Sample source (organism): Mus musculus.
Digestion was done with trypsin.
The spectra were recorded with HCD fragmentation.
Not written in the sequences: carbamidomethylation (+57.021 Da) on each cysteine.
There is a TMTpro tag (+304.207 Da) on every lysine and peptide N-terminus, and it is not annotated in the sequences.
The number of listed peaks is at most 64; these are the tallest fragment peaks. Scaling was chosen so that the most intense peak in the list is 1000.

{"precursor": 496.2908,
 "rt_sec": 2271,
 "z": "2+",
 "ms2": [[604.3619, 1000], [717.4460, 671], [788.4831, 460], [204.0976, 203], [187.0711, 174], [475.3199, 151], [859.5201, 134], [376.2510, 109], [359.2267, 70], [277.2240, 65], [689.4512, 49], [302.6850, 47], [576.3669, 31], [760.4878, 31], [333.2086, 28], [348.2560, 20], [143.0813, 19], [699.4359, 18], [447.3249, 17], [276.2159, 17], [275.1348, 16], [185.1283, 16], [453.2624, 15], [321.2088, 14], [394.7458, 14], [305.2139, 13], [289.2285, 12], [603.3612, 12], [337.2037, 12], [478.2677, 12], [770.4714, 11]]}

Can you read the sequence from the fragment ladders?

Precursor m/z = 496.2908, charge = 2+, neutral mass = 990.567 Da.

b ions read from the N-terminal end; the starting point is a proton (1.007):
b1 376.2510: +375.2437 = A with the terminal +304.21
b2 475.3199: +99.0689 = V
b3 604.3619: +129.0420 = E
b4 717.4460: +113.0841 = L/I
b5 788.4831: +71.0371 = A
b6 859.5201: +71.0370 = A
From the last b ion to the whole peptide (MH+ - H2O): 114.04 = N

AVELAAN, calculated mass 990.567 Da, is the peptide that was matched. The steps do not tell L from I, so the letters chosen there are not shown by the ladders.

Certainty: 99%
Peak annotations:
internal AA: 143.08
internal LA: 185.13
y2-NH3: 187.07
y2: 204.10
y3: 275.13
tag ion: 305.21
a1: 348.26
b1: 376.25
a2: 447.32
b2: 475.32
a3: 576.37
b3: 604.36
a4: 689.45
b4-H2O: 699.44
b4: 717.45
a5: 760.49
b5-H2O: 770.47
b5: 788.48
b6: 859.52